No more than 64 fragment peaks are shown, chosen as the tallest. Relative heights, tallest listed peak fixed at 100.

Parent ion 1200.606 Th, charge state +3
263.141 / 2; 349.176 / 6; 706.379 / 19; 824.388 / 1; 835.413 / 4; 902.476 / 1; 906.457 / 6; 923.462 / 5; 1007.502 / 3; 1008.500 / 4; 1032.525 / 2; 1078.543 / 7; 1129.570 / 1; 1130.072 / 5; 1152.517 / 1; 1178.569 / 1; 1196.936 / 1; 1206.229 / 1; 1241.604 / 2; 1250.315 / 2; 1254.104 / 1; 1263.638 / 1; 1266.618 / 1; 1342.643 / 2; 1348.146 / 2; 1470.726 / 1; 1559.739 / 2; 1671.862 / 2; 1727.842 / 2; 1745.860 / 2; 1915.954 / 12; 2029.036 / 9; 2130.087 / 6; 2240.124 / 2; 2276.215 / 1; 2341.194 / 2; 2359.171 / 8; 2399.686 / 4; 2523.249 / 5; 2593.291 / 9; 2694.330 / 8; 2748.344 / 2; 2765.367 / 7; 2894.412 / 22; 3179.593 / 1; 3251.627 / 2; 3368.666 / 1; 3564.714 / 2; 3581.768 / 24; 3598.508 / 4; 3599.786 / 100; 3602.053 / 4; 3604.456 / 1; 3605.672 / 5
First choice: VKVENHYDFQDIASVVALTQTYATAEPFIDSK (strong)
Modifications: none
Molecular formula: C163H247N39O53
Bond coverage: 13 of 31
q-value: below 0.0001
From protein: Synapsin-2 (SYN2, Q92777)
Protein's organism: Homo sapiens
Labelled peaks:
349.18  y3
706.38  y6
835.41  y7
906.46  y8
1007.50  y9
1078.54  y10
1129.57  b20 2+
1241.60  y11
1342.64  y12
1470.73  y13
1559.74  b13
1727.84  b15-H2O
1745.86  b15
1915.95  b17
2029.04  b18
2130.09  b19
2240.12  b20-H2O
2341.19  b21-H2O
2359.17  b21
2593.29  b23
2694.33  b24
2748.34  b25-NH3
2765.37  b25
2894.41  b26
3251.63  b29
3599.79  p

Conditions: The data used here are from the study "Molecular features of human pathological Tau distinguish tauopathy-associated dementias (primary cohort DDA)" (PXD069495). Species sampled: Homo sapiens. Recorded for this sample: material: cerebral cortex; clinical group: chronic traumatic encephalopathy; extract: sarkosyl-insoluble fraction. Digestion enzyme: trypsin. Which instrument? timsTOF Pro.